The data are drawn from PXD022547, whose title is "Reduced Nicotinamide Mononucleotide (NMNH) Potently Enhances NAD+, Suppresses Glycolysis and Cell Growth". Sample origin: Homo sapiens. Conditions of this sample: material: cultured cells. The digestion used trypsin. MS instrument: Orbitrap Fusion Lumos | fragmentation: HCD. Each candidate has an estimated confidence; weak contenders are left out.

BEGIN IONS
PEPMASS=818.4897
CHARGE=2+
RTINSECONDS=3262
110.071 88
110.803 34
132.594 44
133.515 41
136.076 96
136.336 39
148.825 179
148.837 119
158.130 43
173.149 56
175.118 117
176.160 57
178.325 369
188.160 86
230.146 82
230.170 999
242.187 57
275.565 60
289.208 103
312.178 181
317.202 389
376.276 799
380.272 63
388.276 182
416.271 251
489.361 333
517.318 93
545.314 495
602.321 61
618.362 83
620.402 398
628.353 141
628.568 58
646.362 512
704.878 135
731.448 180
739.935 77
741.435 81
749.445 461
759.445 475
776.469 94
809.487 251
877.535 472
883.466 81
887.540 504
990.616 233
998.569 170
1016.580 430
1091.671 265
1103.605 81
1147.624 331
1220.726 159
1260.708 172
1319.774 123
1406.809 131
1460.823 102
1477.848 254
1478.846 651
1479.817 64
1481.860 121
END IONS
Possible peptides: {"SVETLK[TMT6plex]EMIK[TMT6plex]": 0.50}
Identified fragments: 376.276 is y(1) +K[TMT6plex], 489.361 is y(2) +I, 620.402 is y(3) +M, 749.445 is y(4) +E, 887.540 is b(6), 1016.580 is b(7) +E, 1147.624 is b(8) +M, 1260.708 is b(9) +I, 998.569 is b(7)-H2O, 809.487 is precursor-H2O++, 230.170 is tag ion